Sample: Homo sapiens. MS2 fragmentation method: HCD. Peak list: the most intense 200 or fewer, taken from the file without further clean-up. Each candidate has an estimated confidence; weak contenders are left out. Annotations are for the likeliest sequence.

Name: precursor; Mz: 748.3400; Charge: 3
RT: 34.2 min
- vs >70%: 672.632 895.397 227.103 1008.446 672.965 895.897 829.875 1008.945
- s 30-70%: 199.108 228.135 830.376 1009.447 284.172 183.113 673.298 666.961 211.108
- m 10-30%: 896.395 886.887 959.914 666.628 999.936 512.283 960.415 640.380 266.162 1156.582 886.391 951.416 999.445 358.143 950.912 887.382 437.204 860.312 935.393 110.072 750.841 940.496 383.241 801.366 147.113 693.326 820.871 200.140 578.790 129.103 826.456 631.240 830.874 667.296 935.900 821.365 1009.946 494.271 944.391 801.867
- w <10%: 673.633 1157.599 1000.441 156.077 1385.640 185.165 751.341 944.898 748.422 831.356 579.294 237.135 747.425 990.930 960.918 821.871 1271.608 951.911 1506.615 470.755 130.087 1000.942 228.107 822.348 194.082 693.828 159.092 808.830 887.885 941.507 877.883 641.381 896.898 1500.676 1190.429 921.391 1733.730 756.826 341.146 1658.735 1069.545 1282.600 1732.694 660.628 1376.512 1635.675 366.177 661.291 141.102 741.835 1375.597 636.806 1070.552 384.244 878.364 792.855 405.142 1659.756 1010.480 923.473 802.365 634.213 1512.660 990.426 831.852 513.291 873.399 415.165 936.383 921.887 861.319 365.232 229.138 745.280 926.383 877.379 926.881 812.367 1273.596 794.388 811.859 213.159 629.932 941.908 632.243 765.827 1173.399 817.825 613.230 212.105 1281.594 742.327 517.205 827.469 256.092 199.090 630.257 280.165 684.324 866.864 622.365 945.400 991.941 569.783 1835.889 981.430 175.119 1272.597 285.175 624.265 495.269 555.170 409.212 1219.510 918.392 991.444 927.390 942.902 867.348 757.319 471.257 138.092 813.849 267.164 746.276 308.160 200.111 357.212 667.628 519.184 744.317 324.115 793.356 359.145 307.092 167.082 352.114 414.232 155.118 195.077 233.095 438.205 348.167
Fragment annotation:
147.113 y1 +K
284.172 y2 +H
383.241 y3 +V
512.283 y4 +E
640.380 y5 +K
826.456 y6 +W
940.496 y7 +N
470.755 y7 2+
1069.545 y8 +E
1156.582 y9 +S
578.790 y9 2+
1271.608 y10 +D
1385.640 y11 +N
693.326 y11 2+
1500.676 y12 +D
750.841 y12 2+
801.366 y13 2+ +T
1658.735 y14 +G
829.875 y14 2+
895.397 y15 2+ +M
959.914 y16 2+ +E
1008.446 y17 2+ +P
672.632 y17 3+
228.135 b2 +LN
129.103 y1-H2O
130.087 y1-NH3
266.162 y2-H2O
365.232 y3-H2O
494.271 y4-H2O
622.365 y5-H2O
923.473 y7-NH3
569.783 y9-H2O 2+
684.324 y11-H2O 2+
741.835 y12-H2O 2+
792.855 y13-NH3 2+
820.871 y14-H2O 2+
886.391 y15-H2O 2+
886.887 y15-NH3 2+
950.912 y16-H2O 2+
999.445 y17-H2O 2+
999.936 y17-NH3 2+
211.108 b2-NH3
308.160 b3-NH3
437.204 b4-NH3
200.140 a2
199.108 internal PE-CO
212.105 internal NP
227.103 internal PE
237.135 internal VH
341.146 internal NPE
348.167 internal EVH-H2O
357.212 internal KEV
358.143 internal PEM
366.177 internal EVH
405.142 internal MGTD
415.165 internal PEMG
517.205 internal SENW
631.240 internal PEMGTD
110.072 immonium H
159.092 immonium W
200.111 internal PE-CO isotope
228.107 internal PE isotope
229.138 b2 isotope
267.164 y2-H2O isotope
285.175 y2 isotope
359.145 internal PEM isotope
384.244 y3 isotope
438.205 b4-NH3 isotope
471.257 y7 2+ isotope
513.291 y4 isotope
579.294 y9 2+ isotope
632.243 internal PEMGTD isotope
641.381 y5 isotope
672.965 y17 3+ isotope
673.298 y17 3+ 2nd isotope
673.633 y17 3+ 3rd isotope
693.828 y11 2+ isotope
751.341 y12 2+ isotope
793.356 y13-NH3 2+ isotope
801.867 y13 2+ isotope
802.365 y13 2+ 2nd isotope
830.376 y14 2+ isotope
830.874 y14 2+ 2nd isotope
887.382 y15-NH3 2+ isotope
887.885 y15-NH3 2+ 2nd isotope
895.897 y15 2+ isotope
896.395 y15 2+ 2nd isotope
896.898 y15 2+ 3rd isotope
941.507 y7 isotope
951.416 y16-H2O 2+ isotope
951.911 y16-H2O 2+ 2nd isotope
960.415 y16 2+ isotope
960.918 y16 2+ 2nd isotope
1000.441 y17-NH3 2+ isotope
1000.942 y17-NH3 2+ 2nd isotope
1008.945 y17 2+ isotope
1009.447 y17 2+ 2nd isotope
1009.946 y17 2+ 3rd isotope
1070.552 y8 isotope
Leading candidate: LNPEMGTDNDSENWKEVHK
How sure: 99%
Runners-up: none in contention
Theoretical neutral mass: 2241.9961 Da | Precursor error: +0.9 ppm | Protein: L-lactate dehydrogenase B chain (LDHB, P07195) | Protein's organism: Homo sapiens | Order not fixed by the main ion series: L1-N2